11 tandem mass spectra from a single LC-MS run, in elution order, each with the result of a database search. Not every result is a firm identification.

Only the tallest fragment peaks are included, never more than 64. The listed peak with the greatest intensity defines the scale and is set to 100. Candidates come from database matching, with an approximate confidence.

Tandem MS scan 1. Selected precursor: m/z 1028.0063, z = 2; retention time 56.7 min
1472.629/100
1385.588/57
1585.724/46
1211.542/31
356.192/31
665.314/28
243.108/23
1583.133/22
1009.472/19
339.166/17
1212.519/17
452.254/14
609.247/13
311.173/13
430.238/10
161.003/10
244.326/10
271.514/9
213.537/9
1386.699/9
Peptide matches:
1. QNLLLSSSSSSSSSSATSPAR at M+1 90%
Monoisotopic mass: 2052.9924 Da; Explained intensity: 67%; Cleavages seen: 7 of 20; Measured neutral mass: 2053.998 Da (M+1 peak)
What each peak is:
* 243.108 = b2+
* 339.166 = b3-NH3+
* 356.192 = b3+
* 430.238 = y4+
* 452.254 = b4-NH3+
* 1211.542 = y13+
* 1385.588 = y15+
* 1472.629 = y16+
* 1585.724 = y17+

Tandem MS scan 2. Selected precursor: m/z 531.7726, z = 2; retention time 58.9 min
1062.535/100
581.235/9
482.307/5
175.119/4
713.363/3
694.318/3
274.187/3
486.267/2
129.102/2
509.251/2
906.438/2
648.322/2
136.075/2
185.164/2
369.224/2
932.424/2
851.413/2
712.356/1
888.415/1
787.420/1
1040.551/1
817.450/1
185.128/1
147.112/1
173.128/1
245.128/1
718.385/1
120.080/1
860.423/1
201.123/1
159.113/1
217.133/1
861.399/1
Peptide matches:
1. IAVC(+57.02)DIPPR, carrying a sodium ion in place of a proton (+21.982 Da) at an undetermined site 85%
Measured neutral mass: 1061.531 Da
What each peak is:
* 175.119 = y1+
* 185.128 = b2+
* 369.224 = y3+
* 482.307 = y4+
* 581.235 = b5+
* 694.318 = b6+
* 932.424 = y8-NH3+
* 1062.535 = precursor+

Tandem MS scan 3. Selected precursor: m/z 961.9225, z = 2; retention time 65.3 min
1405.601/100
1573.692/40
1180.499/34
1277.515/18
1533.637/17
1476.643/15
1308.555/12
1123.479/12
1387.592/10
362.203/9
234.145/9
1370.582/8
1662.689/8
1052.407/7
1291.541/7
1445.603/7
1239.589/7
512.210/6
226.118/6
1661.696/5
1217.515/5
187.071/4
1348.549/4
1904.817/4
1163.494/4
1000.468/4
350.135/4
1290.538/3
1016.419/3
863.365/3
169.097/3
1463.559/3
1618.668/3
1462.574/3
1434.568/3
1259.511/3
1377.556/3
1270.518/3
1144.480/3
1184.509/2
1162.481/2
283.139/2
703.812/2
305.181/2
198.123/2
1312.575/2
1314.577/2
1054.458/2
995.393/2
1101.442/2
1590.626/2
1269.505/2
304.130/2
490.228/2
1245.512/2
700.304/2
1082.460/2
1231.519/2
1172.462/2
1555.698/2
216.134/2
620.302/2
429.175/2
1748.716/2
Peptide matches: unknown
Measured neutral mass: 1921.830 Da

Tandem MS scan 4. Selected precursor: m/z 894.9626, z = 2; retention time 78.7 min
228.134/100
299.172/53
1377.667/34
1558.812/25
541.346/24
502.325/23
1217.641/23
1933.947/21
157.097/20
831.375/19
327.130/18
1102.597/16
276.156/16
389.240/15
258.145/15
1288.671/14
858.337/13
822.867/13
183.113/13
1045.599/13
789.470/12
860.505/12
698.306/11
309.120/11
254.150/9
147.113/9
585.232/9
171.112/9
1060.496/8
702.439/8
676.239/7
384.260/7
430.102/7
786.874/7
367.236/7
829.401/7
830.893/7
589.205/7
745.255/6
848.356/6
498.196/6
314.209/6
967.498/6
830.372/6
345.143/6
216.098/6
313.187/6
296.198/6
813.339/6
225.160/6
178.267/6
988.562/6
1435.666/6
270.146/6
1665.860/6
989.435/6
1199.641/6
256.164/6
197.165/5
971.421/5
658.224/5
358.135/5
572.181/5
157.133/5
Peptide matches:
1. GVAAIC(+57.02)N(+0.98)GGGAASSILIEK 90%
Monoisotopic mass: 1787.9087 Da; Explained intensity: 51%; Cleavages seen: 15 of 18; Measured neutral mass: 1787.911 Da
What each peak is:
* 147.113 = y1+
* 157.097 = b2+
* 171.112 = internal VA
* 228.134 = b3+
* 256.164 = internal AAI
* 258.145 = y2-H2O+
* 276.156 = y2+
* 296.198 = internal SIL-H2O
* 299.172 = b4+
* 314.209 = internal SIL
* 389.240 = y3+
* 502.325 = y4+
* 702.439 = y6+
* 789.470 = y7+
* 860.505 = y8+
* 988.562 = y10+
* 1045.599 = y11+
* 1102.597 = y12+
* 1199.641 = y13-H2O+
* 1217.641 = y13+
* 1377.667 = y14+

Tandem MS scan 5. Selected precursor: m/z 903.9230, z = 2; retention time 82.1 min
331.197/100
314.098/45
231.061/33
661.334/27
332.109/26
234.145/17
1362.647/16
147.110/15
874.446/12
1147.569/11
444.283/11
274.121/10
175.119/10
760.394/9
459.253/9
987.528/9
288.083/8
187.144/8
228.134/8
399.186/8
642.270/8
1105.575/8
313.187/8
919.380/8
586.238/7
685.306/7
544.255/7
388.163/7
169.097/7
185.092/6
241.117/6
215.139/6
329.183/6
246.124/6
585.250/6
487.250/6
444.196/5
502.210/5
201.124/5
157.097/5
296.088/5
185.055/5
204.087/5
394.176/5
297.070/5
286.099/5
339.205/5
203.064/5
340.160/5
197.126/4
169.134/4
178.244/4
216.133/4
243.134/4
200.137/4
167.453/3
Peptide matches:
1. N(+0.98)DTLGGTC(+57.02)LNVGC(+57.02)IPSK 98%
Monoisotopic mass: 1805.8288 Da; Explained intensity: 73%; Cleavages seen: 13 of 16; Measured neutral mass: 1805.831 Da
What each peak is:
* 147.110 = y1+
* 157.097 = internal VG
* 185.092 = internal PS
* 187.144 = internal TL-CO
* 197.126 = internal TL-H2O
* 200.137 = internal LN-CO
* 203.064 = a2+
* 215.139 = internal TL
* 216.133 = y2-H2O+
* 228.134 = internal LN
* 231.061 = b2+
* 234.145 = y2+
* 246.124 = internal C(+57.02)L-CO
* 274.121 = internal C(+57.02)L
* 313.187 = y3-H2O+
* 314.098 = b3-H2O+
* 329.183 = internal TLGG
* 331.197 = y3+
* 332.109 = b3+
* 388.163 = internal C(+57.02)LN
* 444.283 = y4+
* 502.210 = b5+
* 642.270 = b7-H2O+
* 661.334 = y6+
* 760.394 = y7+
* 874.446 = y8+
* 987.528 = y9+
* 1147.569 = y10+
* 1362.647 = y13+

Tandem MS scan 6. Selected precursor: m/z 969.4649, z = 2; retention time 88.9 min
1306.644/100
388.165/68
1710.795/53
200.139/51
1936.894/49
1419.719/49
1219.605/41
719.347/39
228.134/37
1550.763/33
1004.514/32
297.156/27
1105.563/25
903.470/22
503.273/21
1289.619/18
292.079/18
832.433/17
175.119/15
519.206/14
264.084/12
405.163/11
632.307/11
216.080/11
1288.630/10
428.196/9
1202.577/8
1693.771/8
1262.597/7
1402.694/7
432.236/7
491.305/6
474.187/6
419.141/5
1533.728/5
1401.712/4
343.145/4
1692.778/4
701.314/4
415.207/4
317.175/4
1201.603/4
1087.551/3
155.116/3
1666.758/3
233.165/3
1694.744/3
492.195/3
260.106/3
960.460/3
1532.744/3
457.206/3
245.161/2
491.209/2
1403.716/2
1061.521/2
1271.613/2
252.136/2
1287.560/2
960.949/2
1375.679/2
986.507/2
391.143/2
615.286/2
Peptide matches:
1. (+57.02)-AVC(+57.02)MLSNTTAISEAWAR 70%
Measured neutral mass: 1936.915 Da
What each peak is:
* 175.119 = y1+
* 200.139 = a2+
* 228.134 = b2+
* 260.106 = internal VC(+57.02)
* 264.084 = internal C(+57.02)M-CO
* 292.079 = internal C(+57.02)M
* 388.165 = b3+
* 405.163 = internal C(+57.02)ML
* 415.207 = y3-NH3+
* 432.236 = y3+
* 491.209 = a4+
* 492.195 = internal C(+57.02)MLS
* 503.273 = y4+
* 519.206 = b4+
* 615.286 = y5-NH3+
* 701.314 = b6-H2O+
* 719.347 = y6+
* 832.433 = y7+
* 903.470 = y8+
* 960.460 = precursor-H2O++
* 960.949 = precursor-NH3++
* 986.507 = y9-H2O+
* 1004.514 = y9+
* 1087.551 = y10-H2O+
* 1105.563 = y10+
* 1201.603 = y11-H2O+
* 1288.630 = y12-H2O+
* 1289.619 = y12-NH3+
* 1306.644 = y12+
* 1401.712 = y13-H2O+
* 1402.694 = y13-NH3+
* 1419.719 = y13+
* 1532.744 = y14-H2O+
* 1533.728 = y14-NH3+
* 1550.763 = y14+
* 1692.778 = b15+
* 1693.771 = y15-NH3+
* 1710.795 = y15+

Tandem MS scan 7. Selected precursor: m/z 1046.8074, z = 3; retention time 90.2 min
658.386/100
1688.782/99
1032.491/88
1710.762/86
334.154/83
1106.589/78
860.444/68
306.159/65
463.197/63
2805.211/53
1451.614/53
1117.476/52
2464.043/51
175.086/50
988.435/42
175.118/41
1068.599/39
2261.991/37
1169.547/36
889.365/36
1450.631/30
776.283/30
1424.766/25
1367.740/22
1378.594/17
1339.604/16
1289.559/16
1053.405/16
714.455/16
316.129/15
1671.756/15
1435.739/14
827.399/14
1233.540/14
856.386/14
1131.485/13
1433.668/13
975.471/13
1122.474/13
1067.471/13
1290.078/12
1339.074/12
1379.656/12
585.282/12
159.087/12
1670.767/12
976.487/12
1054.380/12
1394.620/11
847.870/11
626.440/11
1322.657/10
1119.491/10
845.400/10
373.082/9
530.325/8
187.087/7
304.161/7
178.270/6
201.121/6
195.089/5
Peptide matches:
1. FWEVISDEHGIDPTGTYHGDSDLQLER with a sodium ion in place of a proton (+21.982 Da); the site is not settled 90%
Measured neutral mass: 3137.400 Da
What each peak is:
* 175.118 = y1+
* 195.089 = internal HG
* 201.121 = internal IS
* 304.161 = y2+
* 306.159 = a2+
* 316.129 = internal WE
* 334.154 = b2+
* 463.197 = b3+
* 585.282 = y10++
* 658.386 = y5+
* 860.444 = y7+
* 975.471 = y8+
* 1032.491 = y9+
* 1169.547 = y10+
* 1394.620 = y25-NH3++
* 1433.668 = y12+
* 1450.631 = b12+
* 1670.767 = y15-H2O+
* 1671.756 = y15-NH3+
* 1688.782 = y15+
* 2261.991 = y20+
* 2464.043 = y22+

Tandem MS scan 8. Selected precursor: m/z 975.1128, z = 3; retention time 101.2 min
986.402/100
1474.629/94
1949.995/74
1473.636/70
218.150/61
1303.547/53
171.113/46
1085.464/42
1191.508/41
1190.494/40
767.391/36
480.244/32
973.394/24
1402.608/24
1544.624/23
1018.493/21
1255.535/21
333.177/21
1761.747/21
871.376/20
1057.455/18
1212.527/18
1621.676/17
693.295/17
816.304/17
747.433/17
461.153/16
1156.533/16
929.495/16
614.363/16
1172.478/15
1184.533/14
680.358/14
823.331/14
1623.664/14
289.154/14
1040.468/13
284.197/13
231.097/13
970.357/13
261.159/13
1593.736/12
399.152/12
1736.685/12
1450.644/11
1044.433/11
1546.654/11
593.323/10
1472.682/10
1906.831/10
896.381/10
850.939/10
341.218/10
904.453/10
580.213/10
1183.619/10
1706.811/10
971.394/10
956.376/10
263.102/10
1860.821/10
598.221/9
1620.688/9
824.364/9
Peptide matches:
1. GILGYTEDDVVSSDFIGDNHSSIFDAK, carrying a sodium ion in place of a proton (+21.982 Da) at an undetermined site 90%
Measured neutral mass: 2922.317 Da
What each peak is:
* 171.113 = b2+
* 218.150 = y2+
* 284.197 = b3+
* 333.177 = y3+
* 341.218 = b4+
* 480.244 = y4+
* 593.323 = y5+
* 680.358 = y6+
* 767.391 = y7+
* 871.376 = b8+
* 904.453 = y8+
* 986.402 = b9+
* 1018.493 = y9+
* 1085.464 = b10+
* 1184.533 = b11+
* 1473.636 = b14+
* 1474.629 = b14+ isotope
* 1620.688 = b15+

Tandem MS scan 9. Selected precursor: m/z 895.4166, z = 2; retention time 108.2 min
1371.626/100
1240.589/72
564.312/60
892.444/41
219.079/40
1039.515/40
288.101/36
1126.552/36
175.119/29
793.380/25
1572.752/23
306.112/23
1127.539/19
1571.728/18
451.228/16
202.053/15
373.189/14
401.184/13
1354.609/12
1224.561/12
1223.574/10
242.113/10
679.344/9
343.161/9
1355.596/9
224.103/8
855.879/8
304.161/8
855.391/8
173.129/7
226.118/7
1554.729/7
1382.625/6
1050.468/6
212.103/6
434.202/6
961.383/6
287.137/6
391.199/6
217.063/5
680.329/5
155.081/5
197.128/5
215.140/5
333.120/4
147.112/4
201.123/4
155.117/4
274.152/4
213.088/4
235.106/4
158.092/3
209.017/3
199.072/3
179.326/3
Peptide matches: no peptide assigned
Measured neutral mass: 1788.819 Da

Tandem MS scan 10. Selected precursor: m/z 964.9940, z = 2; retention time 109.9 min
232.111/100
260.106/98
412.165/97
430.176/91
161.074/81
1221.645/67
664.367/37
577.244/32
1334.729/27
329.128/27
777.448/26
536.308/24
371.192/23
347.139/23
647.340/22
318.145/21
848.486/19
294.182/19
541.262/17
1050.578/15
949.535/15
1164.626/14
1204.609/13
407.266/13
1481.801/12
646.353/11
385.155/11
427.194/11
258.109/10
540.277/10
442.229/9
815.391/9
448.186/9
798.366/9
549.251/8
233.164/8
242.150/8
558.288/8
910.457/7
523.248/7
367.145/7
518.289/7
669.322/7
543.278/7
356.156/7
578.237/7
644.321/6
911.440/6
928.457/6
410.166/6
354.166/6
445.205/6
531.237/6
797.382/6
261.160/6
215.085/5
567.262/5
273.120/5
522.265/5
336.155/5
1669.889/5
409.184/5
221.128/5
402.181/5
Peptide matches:
1. (+57.02)-MASTFIGNTTAIQELFK 70%
Measured neutral mass: 1927.973 Da
What each peak is:
* 161.074 = a1+
* 232.111 = a2+
* 233.164 = internal FI-CO
* 242.150 = internal IQ
* 258.109 = internal QE
* 260.106 = b2+
* 261.160 = internal FI
* 273.120 = internal GNT
* 294.182 = y2+
* 318.145 = internal STF-H2O
* 329.128 = b3-H2O+
* 336.155 = internal STF
* 347.139 = b3+
* 371.192 = internal IQE
* 407.266 = y3+
* 430.176 = b4-H2O+
* 442.229 = internal AIQE
* 448.186 = b4+
* 536.308 = y4+
* 577.244 = b5-H2O+
* 646.353 = y5-H2O+
* 647.340 = y5-NH3+
* 664.367 = y5+
* 777.448 = y6+
* 848.486 = y7+
* 949.535 = y8+
* 1050.578 = y9+
* 1164.626 = y10+
* 1221.645 = y11+
* 1334.729 = y12+
* 1481.801 = y13+
* 1669.889 = y15+

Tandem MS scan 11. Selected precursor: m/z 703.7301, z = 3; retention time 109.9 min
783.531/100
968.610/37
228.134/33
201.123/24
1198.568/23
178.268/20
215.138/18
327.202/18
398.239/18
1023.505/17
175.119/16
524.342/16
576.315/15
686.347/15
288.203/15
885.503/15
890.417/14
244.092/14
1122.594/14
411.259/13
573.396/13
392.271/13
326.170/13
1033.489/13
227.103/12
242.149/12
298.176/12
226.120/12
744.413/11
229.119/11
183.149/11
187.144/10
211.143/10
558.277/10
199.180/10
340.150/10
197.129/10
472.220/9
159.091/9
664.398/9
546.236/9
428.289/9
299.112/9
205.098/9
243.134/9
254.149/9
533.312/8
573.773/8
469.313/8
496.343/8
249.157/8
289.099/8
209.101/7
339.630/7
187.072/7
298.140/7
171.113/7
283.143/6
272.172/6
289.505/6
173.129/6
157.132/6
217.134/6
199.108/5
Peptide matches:
1. LNVAVC(+57.02)GAN(+0.98)GAIGQPLSLLLK 80%
Measured neutral mass: 2108.168 Da
What each peak is:
* 187.144 = y3++
* 228.134 = b2+
* 242.149 = internal GAI
* 244.092 = internal GAN(+0.98)
* 289.099 = internal C(+57.02)GA
* 298.176 = internal PLS
* 327.202 = b3+
* 392.271 = y7++
* 398.239 = b4+
* 411.259 = internal PLSL
* 524.342 = internal PLSLL
* 573.396 = y5+
* 783.531 = y7+
* 968.610 = y9+

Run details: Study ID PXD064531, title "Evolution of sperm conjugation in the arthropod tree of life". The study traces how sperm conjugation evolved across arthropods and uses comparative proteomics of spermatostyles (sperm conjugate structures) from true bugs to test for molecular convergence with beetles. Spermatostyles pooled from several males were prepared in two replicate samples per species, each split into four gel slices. Experimental condition: organism: Cuerna striata; material: spermatostyles (pooled from several males); extract: SDS-PAGE gel slice, in-gel tryptic digest; fraction: gel slice 2. The protein sample was treated with trypsin for digestion. The data come from Orbitrap Fusion Lumos.